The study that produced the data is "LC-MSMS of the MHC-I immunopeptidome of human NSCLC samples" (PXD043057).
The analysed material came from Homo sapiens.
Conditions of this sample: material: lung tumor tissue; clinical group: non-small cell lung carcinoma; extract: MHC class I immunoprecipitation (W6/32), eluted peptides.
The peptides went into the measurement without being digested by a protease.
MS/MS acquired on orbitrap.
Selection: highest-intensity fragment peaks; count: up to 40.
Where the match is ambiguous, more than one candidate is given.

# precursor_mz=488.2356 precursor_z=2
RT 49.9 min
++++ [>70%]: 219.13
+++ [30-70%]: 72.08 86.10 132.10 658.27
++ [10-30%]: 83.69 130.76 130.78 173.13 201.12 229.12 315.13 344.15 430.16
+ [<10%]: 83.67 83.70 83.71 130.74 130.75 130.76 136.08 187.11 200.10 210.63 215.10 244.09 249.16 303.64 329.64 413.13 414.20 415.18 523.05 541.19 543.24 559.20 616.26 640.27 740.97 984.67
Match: VEDAQDVSL
Probability correct: 0.99
Not ruled out: nothing close
PTMs: none
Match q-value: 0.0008
Species: Homo sapiens
Neutral mass: 974.457 Da
Identified fragments:
219.13 y2
132.10 y1
86.10 Imm-L/I
72.08 Imm-V
658.27 b6
201.12 a2
315.13 int. DAQ
430.16 int. DAQD
229.12 b2
344.15 b3
187.11 int. VS
415.18 b4
200.10 int. AQ
244.09 int. QD
543.24 b5
215.10 int. DV
414.20 int. AQDV